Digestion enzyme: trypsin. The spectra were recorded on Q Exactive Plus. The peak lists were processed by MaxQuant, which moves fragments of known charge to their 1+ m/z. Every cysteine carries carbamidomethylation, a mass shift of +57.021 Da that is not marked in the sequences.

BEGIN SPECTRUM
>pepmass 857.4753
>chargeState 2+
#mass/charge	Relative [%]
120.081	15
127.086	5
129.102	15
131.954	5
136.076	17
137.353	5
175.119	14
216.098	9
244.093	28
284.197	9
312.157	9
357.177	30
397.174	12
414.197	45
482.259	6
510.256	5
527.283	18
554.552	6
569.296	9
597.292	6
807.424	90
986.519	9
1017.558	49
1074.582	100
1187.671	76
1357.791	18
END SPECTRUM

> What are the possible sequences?
NELGIIGPIPLSEFSK
Confidence in the match: 99%

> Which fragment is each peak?
y4 510.26, y5 597.29, y7 807.42, y9 1017.56, y10 1074.58, y11 1187.67, y13 1357.79, b2 244.09, b3 357.18, b4 414.20, b5 527.28, y1-H2O 129.10, b4-NH3 397.17, a2 216.10, internal-LGI 284.20, imm F 120.08

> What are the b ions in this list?
b2, b3, b4 and b5.

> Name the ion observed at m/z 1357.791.
What appears at m/z 1357.791 is y13, namely the last 13 residues (GIIGPIPLSEFSK), charge 1+.

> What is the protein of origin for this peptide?
Lysine decarboxylase LdcA (ldcA, Q9I2S7), residues 286 to 301.

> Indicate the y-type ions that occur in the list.
y4, y5, y7, y9, y10, y11 and y13.